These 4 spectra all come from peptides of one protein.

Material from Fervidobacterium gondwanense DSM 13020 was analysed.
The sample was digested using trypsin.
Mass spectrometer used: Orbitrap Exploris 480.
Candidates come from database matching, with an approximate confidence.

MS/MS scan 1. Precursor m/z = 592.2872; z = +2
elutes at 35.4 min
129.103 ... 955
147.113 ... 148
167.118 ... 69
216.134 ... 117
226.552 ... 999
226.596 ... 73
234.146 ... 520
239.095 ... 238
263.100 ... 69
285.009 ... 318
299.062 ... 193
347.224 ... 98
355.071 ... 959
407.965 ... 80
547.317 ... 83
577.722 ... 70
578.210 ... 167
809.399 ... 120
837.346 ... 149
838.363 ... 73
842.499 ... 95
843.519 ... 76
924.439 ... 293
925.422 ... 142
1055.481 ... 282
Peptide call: KMDFDEAISK (secure, 99%)
Peaks accounted for:
| m/z | ion |
|---|---|
| 129.103 | y_1-H2O |
| 147.113 | y_1 |
| 216.134 | y_2-H2O |
| 234.146 | y_2 |
| 347.224 | y_3 |
| 547.317 | y_5 |
| 809.399 | y_7 |
| 837.346 | b_7 |
| 924.439 | y_8 |
| 1055.481 | y_9 |

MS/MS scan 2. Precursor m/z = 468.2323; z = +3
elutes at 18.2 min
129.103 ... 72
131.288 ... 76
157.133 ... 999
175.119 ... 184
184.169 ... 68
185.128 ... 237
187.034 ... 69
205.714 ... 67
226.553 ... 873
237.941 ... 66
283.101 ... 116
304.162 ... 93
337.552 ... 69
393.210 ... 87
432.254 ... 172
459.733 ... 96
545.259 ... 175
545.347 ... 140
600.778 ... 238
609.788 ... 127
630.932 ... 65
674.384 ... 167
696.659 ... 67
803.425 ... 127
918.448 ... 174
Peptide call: AIEGNDEEIKER (secure, 99%)
Peaks accounted for:
| m/z | ion |
|---|---|
| 157.133 | a_2 |
| 175.119 | y_1 |
| 185.128 | b_2 |
| 304.162 | y_2 |
| 393.210 | y_6-H2O²⁺ |
| 432.254 | y_3 |
| 459.733 | y_7²⁺ |
| 545.259 | y_9²⁺ |
| 545.347 | y_4 |
| 600.778 | y_10-H2O²⁺ |
| 609.788 | y_10²⁺ |
| 674.384 | y_5 |
| 803.425 | y_6 |
| 918.448 | y_7 |

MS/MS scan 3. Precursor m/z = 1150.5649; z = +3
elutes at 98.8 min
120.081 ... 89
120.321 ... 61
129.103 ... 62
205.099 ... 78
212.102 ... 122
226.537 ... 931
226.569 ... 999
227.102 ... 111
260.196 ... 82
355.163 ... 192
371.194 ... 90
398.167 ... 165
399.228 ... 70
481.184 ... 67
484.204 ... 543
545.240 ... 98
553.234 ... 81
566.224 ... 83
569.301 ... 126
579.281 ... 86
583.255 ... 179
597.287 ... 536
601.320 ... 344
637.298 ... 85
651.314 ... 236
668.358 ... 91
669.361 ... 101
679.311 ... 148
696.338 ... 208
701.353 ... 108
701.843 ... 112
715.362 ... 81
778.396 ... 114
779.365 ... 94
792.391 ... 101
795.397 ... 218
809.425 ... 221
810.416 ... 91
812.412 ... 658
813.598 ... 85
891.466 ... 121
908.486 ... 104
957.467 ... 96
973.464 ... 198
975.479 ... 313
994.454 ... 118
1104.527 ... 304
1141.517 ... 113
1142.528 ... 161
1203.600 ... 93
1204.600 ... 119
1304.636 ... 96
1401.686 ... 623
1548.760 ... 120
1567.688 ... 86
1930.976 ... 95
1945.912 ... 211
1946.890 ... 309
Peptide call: GFTNYIIVPEQEIPNGEFPTVEYPNPEDLK (secure, 99%)
Peaks accounted for:
| m/z | ion |
|---|---|
| 120.081 | imm F |
| 129.103 | y_1-H2O |
| 205.099 | b_2 |
| 212.102 | int(PN) |
| 227.102 | int(PE) |
| 260.196 | y_2 |
| 355.163 | int(PEQ) |
| 371.194 | int(QEI) |
| 398.167 | int(PNGE) |
| 484.204 | int(PEQE) |
| 545.240 | int(PNGEF) |
| 566.224 | b_5-NH3 |
| 583.255 | b_5 |
| 597.287 | int(PEQEI) |
| 601.320 | y_5 |
| 679.311 | b_6-NH3 |
| 696.338 | b_6 |
| 701.353 | y_12²⁺ |
| 715.362 | y_6 |
| 792.391 | b_7-NH3 |
| 795.397 | y_7-NH3 |
| 809.425 | b_7 |
| 812.412 | y_7 |
| 891.466 | b_8-NH3 |
| 908.486 | b_8 |
| 957.467 | y_8-H2O |
| 973.464 | y_17²⁺ |
| 975.479 | y_8 |
| 1104.527 | y_9 |
| 1203.600 | y_10 |
| 1204.600 | y_10 13C |
| 1304.636 | y_11 |
| 1401.686 | y_12 |
| 1548.760 | y_13 |
| 1945.912 | y_17 |

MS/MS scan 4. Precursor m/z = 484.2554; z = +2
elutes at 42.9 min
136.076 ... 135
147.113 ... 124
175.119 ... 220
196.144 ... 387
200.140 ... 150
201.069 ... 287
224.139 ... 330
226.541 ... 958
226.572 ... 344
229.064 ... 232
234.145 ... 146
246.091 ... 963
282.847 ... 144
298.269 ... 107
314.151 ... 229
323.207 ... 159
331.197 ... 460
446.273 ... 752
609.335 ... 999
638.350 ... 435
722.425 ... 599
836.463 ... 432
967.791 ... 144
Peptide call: MNIYTVAR (secure, 99%)
Peaks accounted for:
| m/z | ion |
|---|---|
| 136.076 | imm Y |
| 175.119 | y_1 |
| 229.064 | b_2-NH3 |
| 246.091 | b_2 |
| 446.273 | y_4 |
| 609.335 | y_5 |
| 722.425 | y_6 |
| 836.463 | y_7 |

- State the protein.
  Phosphoglucomutase (SAMN02745226_01092, A0A1M7SMK2).

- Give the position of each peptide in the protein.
  AIEGNDEEIKER (27-38), MNIYTVAR (61-68), KMDFDEAISK (189-198), GFTNYIIVPEQEIPNGEFPTVEYPNPEDLK (252-281).

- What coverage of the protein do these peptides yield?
  10% of the sequence (60 out of 573 residues).